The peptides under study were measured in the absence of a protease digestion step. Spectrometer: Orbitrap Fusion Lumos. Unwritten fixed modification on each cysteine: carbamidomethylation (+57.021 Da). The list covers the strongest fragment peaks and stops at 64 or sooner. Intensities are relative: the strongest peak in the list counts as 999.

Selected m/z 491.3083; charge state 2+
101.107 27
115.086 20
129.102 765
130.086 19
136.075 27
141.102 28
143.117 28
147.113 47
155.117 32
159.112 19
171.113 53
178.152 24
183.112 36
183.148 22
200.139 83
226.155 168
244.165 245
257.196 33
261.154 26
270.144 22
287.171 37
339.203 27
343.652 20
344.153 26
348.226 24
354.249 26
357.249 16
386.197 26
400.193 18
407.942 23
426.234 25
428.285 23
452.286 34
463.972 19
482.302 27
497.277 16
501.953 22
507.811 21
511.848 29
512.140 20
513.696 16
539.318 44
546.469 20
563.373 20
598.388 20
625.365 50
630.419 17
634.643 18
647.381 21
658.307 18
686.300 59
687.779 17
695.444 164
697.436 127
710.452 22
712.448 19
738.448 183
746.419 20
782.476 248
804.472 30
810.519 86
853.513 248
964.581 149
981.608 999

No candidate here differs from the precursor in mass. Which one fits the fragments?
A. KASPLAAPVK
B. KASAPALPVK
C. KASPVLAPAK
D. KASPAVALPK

D fits best. How many b and y ions does each candidate match? 8 for A, 7 for B, 8 for C and 13 for D.

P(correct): 0.99
What each peak is:
- 147.113: y1
- 244.165: y2
- 357.249: y3
- 428.285: y4
- 598.388: y6
- 695.444: y7
- 348.226: y7²⁺
- 782.476: y8
- 853.513: y9
- 200.139: b2
- 287.171: b3
- 625.365: b7
- 738.448: b8
- 129.102: y1-H2O
- 130.086: y1-NH3
- 226.155: y2-H2O
- 183.112: b2-NH3
- 270.144: b3-NH3
- 101.107: a1
- 710.452: a8
- 482.302: parent-H2O²⁺
- 981.608: parent
- 339.203: internal-PAVA
- 452.286: internal-PAVAL